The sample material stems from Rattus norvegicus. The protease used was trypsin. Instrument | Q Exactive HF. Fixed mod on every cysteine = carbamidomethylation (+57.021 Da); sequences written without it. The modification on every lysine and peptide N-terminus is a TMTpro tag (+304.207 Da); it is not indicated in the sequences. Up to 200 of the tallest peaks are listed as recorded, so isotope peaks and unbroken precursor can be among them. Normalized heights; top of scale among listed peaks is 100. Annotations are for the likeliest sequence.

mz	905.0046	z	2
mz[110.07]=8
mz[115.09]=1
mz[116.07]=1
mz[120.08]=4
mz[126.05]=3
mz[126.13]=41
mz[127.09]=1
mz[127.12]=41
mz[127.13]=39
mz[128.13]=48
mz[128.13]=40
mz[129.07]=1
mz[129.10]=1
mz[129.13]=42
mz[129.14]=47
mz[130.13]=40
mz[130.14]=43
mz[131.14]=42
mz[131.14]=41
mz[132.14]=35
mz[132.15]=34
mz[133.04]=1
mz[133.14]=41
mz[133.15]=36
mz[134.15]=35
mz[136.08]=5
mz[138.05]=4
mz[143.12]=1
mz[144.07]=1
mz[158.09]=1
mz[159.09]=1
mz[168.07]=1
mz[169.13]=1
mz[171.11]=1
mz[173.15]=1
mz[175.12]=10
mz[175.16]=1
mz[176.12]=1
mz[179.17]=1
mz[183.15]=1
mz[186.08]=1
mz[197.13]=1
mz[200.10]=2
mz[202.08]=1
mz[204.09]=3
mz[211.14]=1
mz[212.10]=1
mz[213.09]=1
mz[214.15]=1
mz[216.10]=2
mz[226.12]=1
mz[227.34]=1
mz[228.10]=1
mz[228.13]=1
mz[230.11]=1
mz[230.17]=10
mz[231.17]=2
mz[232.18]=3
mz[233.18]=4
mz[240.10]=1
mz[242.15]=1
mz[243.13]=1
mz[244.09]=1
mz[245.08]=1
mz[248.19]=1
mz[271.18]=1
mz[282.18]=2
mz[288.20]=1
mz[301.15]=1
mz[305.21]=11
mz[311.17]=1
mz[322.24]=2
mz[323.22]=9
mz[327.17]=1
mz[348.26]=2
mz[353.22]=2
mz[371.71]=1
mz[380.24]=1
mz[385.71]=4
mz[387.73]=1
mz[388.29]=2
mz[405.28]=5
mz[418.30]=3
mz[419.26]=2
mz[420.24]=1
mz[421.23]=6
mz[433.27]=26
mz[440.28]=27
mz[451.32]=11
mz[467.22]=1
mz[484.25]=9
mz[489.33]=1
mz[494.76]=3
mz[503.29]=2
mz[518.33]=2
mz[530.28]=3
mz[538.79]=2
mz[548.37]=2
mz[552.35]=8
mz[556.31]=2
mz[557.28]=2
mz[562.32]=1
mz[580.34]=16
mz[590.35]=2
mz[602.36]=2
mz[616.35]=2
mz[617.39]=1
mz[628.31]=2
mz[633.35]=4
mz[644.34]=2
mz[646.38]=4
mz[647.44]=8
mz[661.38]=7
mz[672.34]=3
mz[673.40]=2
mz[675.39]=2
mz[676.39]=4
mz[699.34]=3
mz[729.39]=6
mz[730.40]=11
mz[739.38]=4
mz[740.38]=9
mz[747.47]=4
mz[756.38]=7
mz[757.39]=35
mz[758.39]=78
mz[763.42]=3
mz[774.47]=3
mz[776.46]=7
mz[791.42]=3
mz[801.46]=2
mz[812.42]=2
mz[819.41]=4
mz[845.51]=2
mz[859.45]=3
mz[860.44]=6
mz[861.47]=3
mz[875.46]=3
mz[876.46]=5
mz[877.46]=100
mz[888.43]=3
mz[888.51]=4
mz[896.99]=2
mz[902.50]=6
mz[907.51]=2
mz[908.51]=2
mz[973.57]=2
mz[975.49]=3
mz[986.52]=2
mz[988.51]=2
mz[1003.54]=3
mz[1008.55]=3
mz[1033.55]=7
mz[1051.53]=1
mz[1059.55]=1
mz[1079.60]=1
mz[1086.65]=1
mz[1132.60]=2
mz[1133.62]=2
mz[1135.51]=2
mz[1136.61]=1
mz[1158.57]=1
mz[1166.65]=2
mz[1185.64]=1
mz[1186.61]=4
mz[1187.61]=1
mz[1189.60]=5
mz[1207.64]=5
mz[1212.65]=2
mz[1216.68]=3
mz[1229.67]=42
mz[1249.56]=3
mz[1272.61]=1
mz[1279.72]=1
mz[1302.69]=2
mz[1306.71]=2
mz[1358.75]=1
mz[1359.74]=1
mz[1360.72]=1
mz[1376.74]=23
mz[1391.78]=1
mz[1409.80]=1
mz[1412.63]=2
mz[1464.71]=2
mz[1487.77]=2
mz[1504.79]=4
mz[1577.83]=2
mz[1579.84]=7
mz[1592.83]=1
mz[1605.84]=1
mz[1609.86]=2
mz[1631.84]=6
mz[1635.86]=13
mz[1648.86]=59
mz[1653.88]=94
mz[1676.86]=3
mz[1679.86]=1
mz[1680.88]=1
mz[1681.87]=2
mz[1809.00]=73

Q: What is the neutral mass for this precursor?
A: 1807.995 Da, which is the difference m/z − 1.00728 multiplied by 2.

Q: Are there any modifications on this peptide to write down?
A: No, there is none to report.

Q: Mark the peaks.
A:
- 120.08: Imm-F
- 126.13: tag reporter
- 127.12: tag reporter
- 127.13: tag reporter
- 128.13: tag reporter
- 128.13: tag reporter
- 129.13: tag reporter
- 129.14: tag reporter
- 130.13: tag reporter
- 130.14: tag reporter
- 131.14: tag reporter
- 131.14: tag reporter
- 132.14: tag reporter
- 132.15: tag reporter
- 133.14: tag reporter
- 133.15: tag reporter
- 134.15: tag reporter
- 158.09: y1-NH3
- 175.12: y1
- 176.12: y1 M+1
- 271.18: y2-NH3
- 288.20: y2
- 305.21: tag ion
- 405.28: a1
- 433.27: b1
- 503.29: y4
- 552.35: a2
- 580.34: b2
- 602.36: y5
- 673.40: y6
- 776.46: b4
- 801.46: y7
- 902.50: y8
- 907.51: b5
- 1008.55: b6
- 1033.55: y9
- 1136.61: b7
- 1207.64: b8
- 1212.65: y11-NH3
- 1229.67: y11
- 1306.71: b9
- 1376.74: y12
- 1504.79: b11-NH3
- 1809.00: parent

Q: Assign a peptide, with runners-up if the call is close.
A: {"QFPVMTQAVSQIR": "99%"}
Another precursor seems to contribute: NVQLEDEGIYNCYITNPPDR [z=3] - y4 484.25, b2 518.33, b3 646.38, y6 699.34, y7 812.42, b5 888.51, y8 975.49, b6 1003.54, y9 1135.51, b8 1189.60, y10 1249.56, b9 1302.69, y11 1412.63